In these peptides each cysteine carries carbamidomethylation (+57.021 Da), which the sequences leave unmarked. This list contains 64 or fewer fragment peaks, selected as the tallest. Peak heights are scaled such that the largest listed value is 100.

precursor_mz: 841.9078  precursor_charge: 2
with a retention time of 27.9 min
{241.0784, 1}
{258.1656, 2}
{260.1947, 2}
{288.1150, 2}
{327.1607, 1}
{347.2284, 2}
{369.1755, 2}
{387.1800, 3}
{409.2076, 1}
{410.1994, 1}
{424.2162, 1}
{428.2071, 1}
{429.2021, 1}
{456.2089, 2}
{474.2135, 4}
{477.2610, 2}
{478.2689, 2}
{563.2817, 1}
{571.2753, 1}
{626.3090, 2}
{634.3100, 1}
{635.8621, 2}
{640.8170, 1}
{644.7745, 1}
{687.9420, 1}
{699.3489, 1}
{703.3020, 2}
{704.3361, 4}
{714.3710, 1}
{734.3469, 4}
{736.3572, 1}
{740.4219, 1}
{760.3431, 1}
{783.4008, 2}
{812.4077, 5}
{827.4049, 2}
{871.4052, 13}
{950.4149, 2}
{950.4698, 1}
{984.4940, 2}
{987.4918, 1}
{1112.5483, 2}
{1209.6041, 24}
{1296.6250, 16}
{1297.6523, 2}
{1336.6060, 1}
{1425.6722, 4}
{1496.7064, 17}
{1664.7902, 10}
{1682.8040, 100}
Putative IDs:
1) SVAESPQLHEEESLK (99%)
Modifications: none; Cleavages seen: 10 of 14; Protein: Gastrin-releasing peptide (GRP, Q863C3); Position in protein: 54-68; Observed mass: 1681.801 Da; Residues the ladder does not order: S1-V2, L14-K15
Labelled peaks: 260.1947 -> y2, 288.1150 -> internal AES, 347.2284 -> y3, 369.1755 -> b4-H2O, 387.1800 -> b4, 456.2089 -> b5-H2O, 474.2135 -> b5, 571.2753 -> b6, 703.3020 -> b13-H2O^2, 704.3361 -> y12-H2O^2, 734.3469 -> y6, 760.3431 -> b14-NH3^2, 812.4077 -> b8, 871.4052 -> y7, 984.4940 -> y8, 1112.5483 -> y9, 1209.6041 -> y10, 1296.6250 -> y11, 1336.6060 -> b12, 1425.6722 -> y12, 1496.7064 -> y13, 1682.8040 -> p

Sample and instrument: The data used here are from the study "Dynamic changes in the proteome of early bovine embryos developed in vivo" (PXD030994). This one is from Bos taurus. Conditions of this sample: strain: Holstein (donor dams); material: pooled embryos; setting: developed in vivo; time: blastocyst. The digesting enzyme was trypsin. Instrument used: timsTOF Pro.